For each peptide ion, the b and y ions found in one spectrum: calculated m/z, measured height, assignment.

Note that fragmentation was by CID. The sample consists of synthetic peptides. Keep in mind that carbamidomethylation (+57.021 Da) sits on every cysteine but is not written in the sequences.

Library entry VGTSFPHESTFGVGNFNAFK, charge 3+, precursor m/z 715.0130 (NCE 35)
240.1343   1 y(4)^2+
258.1448   1 b(3)
294.1812   4 y(2)
313.6685   1 y(5)^2+
345.1768   2 b(4)
365.2183   3 y(3)
399.2007   2 y(7)^2+
428.2034   1 b(8)^2+
448.7349   4 y(8)^2+
477.2456   14 y(9)^2+
479.2613   8 y(4)
492.2453   3 b(5)
522.2433   3 b(10)^2+
550.7798   18 y(10)^2+
595.7775   3 b(11)^2+
601.3036   6 y(11)^2+
624.2882   21 b(12)^2+
626.3297   11 y(5)
644.8196   5 y(12)^2+
673.8224   33 b(13)^2+
702.3331   4 b(14)^2+
709.3409   1 y(13)^2+
726.3569   1 b(7)
740.3726   19 y(6)
759.3546   4 b(15)^2+
777.8704   3 y(14)^2+
797.3940   93 y(7)
826.3968   34 y(15)^2+
832.8888   6 b(16)^2+
855.3995   1 b(8)
896.4625   15 y(8)
899.9310   3 y(16)^2+
942.4316   3 b(9)
943.4470   25 y(17)^2+
953.4839   44 y(9)
993.9709   100 y(18)^2+
1043.4792   4 b(10)
1100.5524   3 y(10)
1190.5476   5 b(11)
1201.6000   1 y(11)
1247.5691   5 b(12)
1288.6321   1 y(12)
1346.6376   1 b(13)
1417.6747   1 y(13)
1554.7335   1 y(14)

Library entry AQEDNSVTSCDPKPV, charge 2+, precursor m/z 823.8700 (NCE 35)
329.1456   3 b(3)
343.2340   2 y(3)
401.6918   1 y(7)^2+
440.2867   69 y(4)
444.1725   4 b(4)
452.2157   1 y(8)^2+
545.2659   3 y(10)^2+
555.3137   14 y(5)
558.2155   5 b(5)
602.2874   1 y(11)^2+
645.2474   6 b(6)
715.3444   22 y(6)
724.3221   14 y(13)^2+
744.3159   20 b(7)
765.3304   4 b(14)^2+
788.3514   6 y(14)^2+
802.3763   51 y(7)
845.3635   9 b(8)
903.4241   94 y(8)
932.3956   5 b(9)
1002.4924   16 y(9)
1089.5245   15 y(10)
1092.4263   9 b(10)
1203.5674   12 y(11)
1207.4531   100 b(11)
1304.5060   1 b(12)
1318.5944   11 y(12)
1432.6010   30 b(13)
1447.6370   15 y(13)
1575.6956   1 y(14)

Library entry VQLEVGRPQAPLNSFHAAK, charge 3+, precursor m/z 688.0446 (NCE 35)
218.1499   1 y(2)
228.1343   6 b(2)
287.1608   1 y(5)^2+
289.1870   1 y(3)
341.2183   4 b(3)
391.7296   1 b(7)^2+
426.2459   1 y(4)
440.2560   1 b(8)^2+
444.2403   1 y(8)^2+
470.2609   2 b(4)
492.7667   3 y(9)^2+
504.2853   1 b(9)^2+
528.2853   1 y(10)^2+
539.8038   2 b(10)^2+
569.3293   2 b(5)
573.3143   1 y(5)
588.3302   1 b(11)^2+
592.3146   1 y(11)^2+
626.3508   1 b(6)
640.8409   2 y(12)^2+
644.8723   1 b(12)^2+
660.3464   1 y(6)
718.8915   2 y(13)^2+
745.4097   1 b(14)^2+
747.4022   22 y(14)^2+
774.3893   1 y(7)
782.4519   2 b(7)
796.9364   18 y(15)^2+
861.4577   31 y(16)^2+
879.5047   1 b(8)
887.4734   1 y(8)
917.9998   100 y(17)^2+
922.9919   1 b(17)^2+
958.5105   1 b(18)^2+
982.0291   1 y(18)^2+
984.5261   3 y(9)
1007.5632   1 b(9)
1055.5632   1 y(10)
1078.6003   2 b(10)
1175.6531   1 b(11)
1183.6218   1 y(11)
1280.6746   1 y(12)
1288.7372   1 b(12)
1402.7802   1 b(13)

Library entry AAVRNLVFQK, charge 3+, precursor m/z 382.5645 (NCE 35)
138.0893   1 y(2)^2+
143.0815   6 b(2)
147.1128   1 y(1)
211.6235   2 y(3)^2+
242.1499   1 b(3)
256.6506   1 b(5)^2+
261.1577   3 y(4)^2+
275.1714   1 y(2)
313.1927   22 b(6)^2+
317.6998   1 y(5)^2+
362.7269   20 b(7)^2+
398.2510   1 b(4)
422.2398   49 y(3)
436.2610   1 b(8)^2+
452.7718   4 y(7)^2+
500.2903   1 b(9)^2+
502.3060   100 y(8)^2+
512.2939   1 b(5)
521.3082   16 y(4)
537.8246   12 y(9)^2+
625.3780   13 b(6)
634.3923   1 y(5)
724.4464   1 b(7)
748.4352   1 y(6)
871.5148   1 b(8)

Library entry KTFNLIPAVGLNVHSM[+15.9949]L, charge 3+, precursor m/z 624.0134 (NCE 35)
189.1128   1 b(3)^2+
230.1499   1 b(2)
246.1343   1 b(4)^2+
252.1178   1 y(4)^2+
279.1373   1 y(2)
302.6763   1 b(5)^2+
358.6734   1 y(6)^2+
359.2183   5 b(6)^2+
366.1693   3 y(3)
377.2183   1 b(3)
407.7447   2 b(7)^2+
415.2155   5 y(7)^2+
443.7262   18 y(8)^2+
491.2613   1 b(4)
492.7975   40 b(9)^2+
493.2604   40 y(9)^2+
503.2282   15 y(4)
521.3082   23 b(10)^2+
528.7789   1 y(10)^2+
577.3054   100 y(11)^2+
577.8502   100 b(11)^2+
602.2966   26 y(5)
604.3453   16 b(5)
633.8474   3 y(12)^2+
634.8717   8 b(12)^2+
684.4059   23 b(13)^2+
690.3894   1 y(13)^2+
716.3396   28 y(6)
717.4294   62 b(6)
747.4109   1 y(14)^2+
752.9354   13 b(14)^2+
796.4514   6 b(15)^2+
814.4822   2 b(7)
820.9451   1 y(15)^2+
829.4236   14 y(7)
869.9691   80 b(16)^2+
871.4689   39 y(16)^2+
885.5193   19 b(8)
886.4451   47 y(8)
984.5877   12 b(9)
985.5135   11 y(9)
1041.6091   8 b(10)
1056.5507   1 y(10)
1153.6034   7 y(11)
1154.6932   4 b(11)
1266.6875   1 y(12)
1268.7361   1 b(12)
1367.8046   1 b(13)

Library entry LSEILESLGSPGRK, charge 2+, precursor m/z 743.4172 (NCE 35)
303.2139   2 y(2)
330.1660   19 b(3)
360.2354   2 y(3)
401.2325   1 y(8)^2+
443.2500   17 b(4)
457.2881   55 y(4)
465.7538   2 y(9)^2+
522.2958   11 y(10)^2+
544.3202   35 y(5)
556.3341   8 b(5)
578.8379   13 y(11)^2+
601.3416   100 y(6)
643.3591   14 y(12)^2+
670.3644   4 b(13)^2+
685.3767   9 b(6)
686.8752   13 y(13)^2+
714.4257   40 y(7)
772.4087   7 b(7)
801.4577   70 y(8)
885.4928   5 b(8)
930.5003   68 y(9)
942.5142   7 b(9)
1029.5463   6 b(10)
1043.5844   53 y(10)
1126.5990   1 b(11)
1156.6685   5 y(11)
1183.6205   1 b(12)
1285.7111   3 y(12)
1339.7216   11 b(13)
1372.7430   1 y(13)

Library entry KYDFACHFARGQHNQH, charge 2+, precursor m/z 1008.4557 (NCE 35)
284.1353   1 y(2)
292.1656   1 b(2)
398.1783   7 y(3)
407.1925   5 b(3)
474.2314   1 y(8)^2+
535.2316   10 b(8)^2+
535.2372   10 y(4)
547.7656   1 y(9)^2+
554.2609   2 b(4)
616.2950   1 y(10)^2+
625.2980   4 b(5)
663.2958   2 y(5)
696.3104   2 y(11)^2+
720.3172   11 y(6)
731.8289   3 y(12)^2+
741.3408   2 b(12)^2+
785.3287   12 b(6)
805.3631   69 y(13)^2+
809.8702   14 b(13)^2+
862.8766   26 y(14)^2+
866.8917   41 b(14)^2+
876.4183   19 y(7)
922.3876   47 b(7)
930.9210   100 b(15)^2+
944.4083   27 y(15)^2+
947.4554   18 y(8)
1069.4561   12 b(8)
1094.5238   23 y(9)
1140.4932   8 b(9)
1231.5828   16 y(10)
1296.5942   19 b(10)
1353.6157   7 b(11)
1391.6134   12 y(11)
1462.6505   6 y(12)
1481.6743   20 b(12)
1609.7190   5 y(13)
1618.7332   14 b(13)
1724.7458   1 y(14)
1732.7761   5 b(14)
1860.8347   2 b(15)

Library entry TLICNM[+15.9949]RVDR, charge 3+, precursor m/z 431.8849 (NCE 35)
175.1190   1 y(1)
195.1108   1 y(3)^2+
215.1390   9 b(2)
273.1613   1 y(4)^2+
290.1459   1 y(2)
328.2231   1 b(3)
346.6790   1 y(5)^2+
389.2143   1 y(3)
403.7005   2 y(6)^2+
453.2202   1 b(7)^2+
483.7159   16 y(7)^2+
488.2537   1 b(4)
540.2579   100 y(8)^2+
545.3154   1 y(4)
560.2679   1 b(9)^2+
596.7999   3 y(9)^2+
602.2966   1 b(5)
692.3508   1 y(5)
749.3320   1 b(6)
905.4332   1 b(7)

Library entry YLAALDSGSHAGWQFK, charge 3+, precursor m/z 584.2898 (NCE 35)
277.1547   10 b(2)
294.1812   1 y(2)
304.6632   1 y(4)^2+
348.1918   3 b(3)
419.2289   2 b(4)
422.2398   1 y(3)
437.2219   1 y(7)^2+
480.7379   1 y(8)^2+
509.2487   1 y(9)^2+
532.3130   2 b(5)
543.7643   1 b(11)^2+
552.7647   2 y(10)^2+
572.2751   1 b(12)^2+
608.3191   1 y(4)
610.2782   7 y(11)^2+
647.3399   1 b(6)
665.3148   1 b(13)^2+
665.3406   1 y(5)
666.8202   11 y(12)^2+
702.3387   14 y(13)^2+
729.3441   1 b(14)^2+
734.3719   1 b(7)
736.3777   1 y(6)
737.8573   100 y(14)^2+
791.3934   1 b(8)
794.3994   3 y(15)^2+
802.8782   1 b(15)^2+
873.4366   1 y(7)
878.4254   1 b(9)
960.4686   1 y(8)
1017.4901   1 y(9)
1086.5215   1 b(11)
1104.5221   1 y(10)
1329.6222   1 b(13)

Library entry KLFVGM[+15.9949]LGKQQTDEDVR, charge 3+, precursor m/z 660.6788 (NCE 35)
195.1108   1 y(3)^2+
195.1310   1 b(3)^2+
242.1863   2 b(2)
259.6321   1 y(4)^2+
274.1874   61 y(2)
317.1456   1 y(5)^2+
389.2143   3 y(3)
389.2547   3 b(3)
403.2357   1 b(7)^2+
431.6987   1 y(7)^2+
431.7464   1 b(8)^2+
488.3231   6 b(4)
495.7280   3 y(8)^2+
495.7939   3 b(9)^2+
518.2569   7 y(4)
545.3446   2 b(5)
559.7755   3 y(9)^2+
559.8232   3 b(10)^2+
588.2862   3 y(10)^2+
623.8525   5 b(11)^2+
633.2839   7 y(5)
644.8282   3 y(11)^2+
674.3763   3 b(12)^2+
692.3800   2 b(6)
718.3459   2 y(12)^2+
731.8898   7 b(13)^2+
734.3315   10 y(6)
746.8566   10 y(13)^2+
796.3909   9 y(14)^2+
796.4111   9 b(14)^2+
805.4641   5 b(7)
853.9246   100 b(15)^2+
862.3901   12 y(7)
862.4855   12 b(8)
869.9250   47 y(15)^2+
903.4587   3 b(16)^2+
926.4671   48 y(16)^2+
990.4487   11 y(8)
990.5805   11 b(9)
1118.5437   1 y(9)
1118.6390   1 b(10)
1175.5651   1 y(10)
1246.6976   1 b(11)
1288.6492   1 y(11)
1347.7454   1 b(12)
1435.6846   1 y(12)
1462.7722   1 b(13)
1492.7061   1 y(13)
1591.7744   1 y(14)
1591.8148   1 b(14)

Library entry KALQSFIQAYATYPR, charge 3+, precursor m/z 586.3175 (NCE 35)
175.1190   3 y(1)
200.1394   3 b(2)
221.1446   1 b(4)^2+
268.6450   1 y(4)^2+
272.1717   31 y(2)
304.1635   2 y(5)^2+
313.2234   8 b(3)
338.1949   3 b(6)^2+
385.6952   23 y(6)^2+
394.7369   12 b(7)^2+
421.2138   9 y(7)^2+
435.2350   73 y(3)
441.2820   17 b(4)
458.7662   36 b(8)^2+
485.2431   36 y(8)^2+
494.2847   77 b(9)^2+
528.3140   7 b(5)
536.2827   93 y(4)
541.7851   7 y(9)^2+
575.8164   63 b(10)^2+
607.3198   96 y(5)
611.3350   95 b(11)^2+
615.3193   2 y(10)^2+
658.8353   3 y(11)^2+
661.8588   100 b(12)^2+
675.3824   20 b(6)
722.8646   2 y(12)^2+
743.3904   23 b(13)^2+
770.3832   48 y(6)
779.4066   6 y(13)^2+
788.4665   31 b(7)
791.9169   3 b(14)^2+
841.4203   25 y(7)
916.5251   13 b(8)
969.4789   5 y(8)
987.5622   27 b(9)
1082.5629   1 y(9)
1150.6255   4 b(10)

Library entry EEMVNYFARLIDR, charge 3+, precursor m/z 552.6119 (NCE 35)
175.1190   1 y(1)
202.1186   1 y(3)^2+
259.0925   1 b(2)
290.1459   3 y(2)
336.7112   5 y(5)^2+
372.2298   31 y(6)^2+
390.1329   1 b(3)
403.2299   6 y(3)
445.7640   36 y(7)^2+
489.2014   1 b(4)
516.3140   4 y(4)
527.2957   27 y(8)^2+
570.7607   1 b(9)^2+
584.3171   100 y(9)^2+
603.2443   1 b(5)
627.3028   1 b(10)^2+
633.8513   23 y(10)^2+
699.3715   24 y(11)^2+
741.3583   1 b(12)^2+
743.4523   1 y(6)
763.8928   1 y(12)^2+
766.3076   1 b(6)
890.5207   1 y(7)
913.3760   1 b(7)
984.4131   1 b(8)
1140.5143   1 b(9)

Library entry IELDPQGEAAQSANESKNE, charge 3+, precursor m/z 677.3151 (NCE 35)
239.1188   1 y(4)^2+
243.1339   11 b(2)
262.1034   12 y(2)
303.6401   2 y(5)^2+
356.2180   5 b(3)
360.6616   4 y(6)^2+
390.1983   6 y(3)
396.1801   2 y(7)^2+
439.6961   2 y(8)^2+
471.2449   20 b(4)
477.2303   18 y(4)
503.7254   9 y(9)^2+
539.2440   6 y(10)^2+
568.2977   11 b(5)
574.7626   21 y(11)^2+
606.2729   12 y(5)
667.7946   100 y(13)^2+
696.3563   10 b(6)
720.3159   12 y(6)
753.3777   3 b(7)
780.3502   10 y(15)^2+
791.3530   7 y(7)
837.8637   5 y(16)^2+
878.3850   11 y(8)
882.4203   21 b(8)
884.9210   17 b(17)^2+
894.4058   27 y(17)^2+
953.4575   12 b(9)
1006.4436   3 y(9)
1024.4945   10 b(10)
1077.4807   2 y(10)
1148.5178   4 y(11)
1152.5531   11 b(11)
1239.5852   1 b(12)
1310.6223   3 b(13)
1334.5819   1 y(13)
1424.6652   1 b(14)
1553.7078   1 b(15)
1640.7399   2 b(16)

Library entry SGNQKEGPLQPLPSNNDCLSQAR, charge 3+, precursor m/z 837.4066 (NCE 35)
246.1561   1 y(2)
258.1323   1 b(5)^2+
259.1037   1 b(3)
351.1643   2 b(7)^2+
367.6843   1 y(6)^2+
374.2146   2 y(3)
387.1623   3 b(4)
399.6907   1 b(8)^2+
425.1978   1 y(7)^2+
456.2327   1 b(9)^2+
461.2467   6 y(4)
515.2573   2 b(5)
520.2620   9 b(10)^2+
539.2407   1 y(9)^2+
568.7884   10 b(11)^2+
574.3307   3 y(5)
582.7567   1 y(10)^2+
625.3304   29 b(12)^2+
631.2831   81 y(11)^2+
644.2998   6 b(6)
673.8568   2 b(13)^2+
687.8251   1 y(12)^2+
701.3213   6 b(7)
717.3728   2 b(14)^2+
734.3614   6 y(6)
736.3516   100 y(13)^2+
774.3943   4 b(15)^2+
798.3741   1 b(8)
800.3808   17 y(14)^2+
831.4157   1 b(16)^2+
849.3883   4 y(7)
888.9292   3 b(17)^2+
905.4492   8 y(16)^2+
911.4581   15 b(9)
933.9600   7 y(17)^2+
963.4313   4 y(8)
968.9445   1 b(18)^2+
998.4813   5 y(18)^2+
1025.4866   3 b(19)^2+
1039.5167   53 b(10)
1062.5288   4 y(19)^2+
1069.0026   2 b(20)^2+
1077.4742   3 y(9)
1133.0319   1 b(21)^2+
1136.5695   1 b(11)
1164.5062   2 y(10)
1168.5504   2 b(22)^2+
1183.5795   1 y(21)^2+
1249.6536   25 b(12)
1261.5590   72 y(11)
1374.6431   1 y(12)
1433.7383   1 b(14)
1471.6958   12 y(13)
1547.7812   1 b(15)